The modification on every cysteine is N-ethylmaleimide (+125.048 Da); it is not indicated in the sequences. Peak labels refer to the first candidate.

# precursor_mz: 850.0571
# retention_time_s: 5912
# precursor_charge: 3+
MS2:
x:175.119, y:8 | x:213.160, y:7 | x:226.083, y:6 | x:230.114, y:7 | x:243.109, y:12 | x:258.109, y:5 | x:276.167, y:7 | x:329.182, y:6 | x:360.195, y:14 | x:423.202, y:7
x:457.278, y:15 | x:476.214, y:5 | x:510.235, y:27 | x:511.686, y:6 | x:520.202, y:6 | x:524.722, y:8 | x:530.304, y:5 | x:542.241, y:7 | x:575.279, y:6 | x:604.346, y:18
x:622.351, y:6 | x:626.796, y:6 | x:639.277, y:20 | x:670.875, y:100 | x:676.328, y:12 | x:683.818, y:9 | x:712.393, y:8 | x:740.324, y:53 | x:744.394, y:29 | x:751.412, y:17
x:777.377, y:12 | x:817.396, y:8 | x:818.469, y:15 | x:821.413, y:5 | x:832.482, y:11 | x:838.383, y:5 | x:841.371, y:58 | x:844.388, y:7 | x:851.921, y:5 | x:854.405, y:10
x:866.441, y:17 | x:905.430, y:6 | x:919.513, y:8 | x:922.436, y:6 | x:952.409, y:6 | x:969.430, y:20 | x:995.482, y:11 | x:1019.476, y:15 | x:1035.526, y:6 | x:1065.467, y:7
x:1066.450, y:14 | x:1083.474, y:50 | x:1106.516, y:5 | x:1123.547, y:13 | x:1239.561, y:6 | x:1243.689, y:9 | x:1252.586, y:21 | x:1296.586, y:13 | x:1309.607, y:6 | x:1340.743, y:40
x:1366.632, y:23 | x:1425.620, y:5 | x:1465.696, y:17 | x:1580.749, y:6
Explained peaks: 175.119 -> y1, 230.114 -> int. TQ, 243.109 -> int. NQ, 258.109 -> int. EQ, 276.167 -> y2, 329.182 -> int. TQV, 423.202 -> y3, 457.278 -> b4, 476.214 -> y8-H2O^2, 510.235 -> y4, 520.202 -> int. FDEQ, 542.241 -> y9^2, 575.279 -> y5-CH4SO, 604.346 -> b5, 626.796 -> b10^2, 639.277 -> y5, 676.328 -> y6-CH4SO, 683.818 -> b12^2, 740.324 -> y6, 751.412 -> b6, 777.377 -> y7-CH4SO, 841.371 -> y7, 844.388 -> precursor-NH3^3, 854.405 -> b15^2, 866.441 -> b7, 905.430 -> y8-CH4SO, 952.409 -> y8-NH3, 969.430 -> y8, 995.482 -> b8, 1019.476 -> y9-CH4SO, 1065.467 -> y9-H2O, 1066.450 -> y9-NH3, 1083.474 -> y9, 1106.516 -> b9-NH3, 1123.547 -> b9, 1239.561 -> y11, 1252.586 -> b10, 1296.586 -> y12, 1309.607 -> b11, 1366.632 -> b12, 1425.620 -> y13, 1465.696 -> b13
Interpretation: KTQVFFDEQEGGVNQTTESM[Oxidation]TR 0.99
Modifications: oxidation on M20
Molecular formula: C106H166N30O41S
Precursor error: -2.1 ppm
Matched intensity: 66%
Cleavages seen: 18 of 21
Neutral mass: 2547.149 Da

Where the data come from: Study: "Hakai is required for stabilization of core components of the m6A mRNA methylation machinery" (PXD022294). Material from Drosophila melanogaster was analysed. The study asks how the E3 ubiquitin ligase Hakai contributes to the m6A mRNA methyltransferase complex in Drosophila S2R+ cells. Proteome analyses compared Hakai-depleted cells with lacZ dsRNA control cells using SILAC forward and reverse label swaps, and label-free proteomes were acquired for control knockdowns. Experimental condition: strain: S2R+; material: cells; genotype: control knockdown (lacZ dsRNA). Protease used: trypsin. Spectra were recorded on Q Exactive Plus using HCD fragmentation.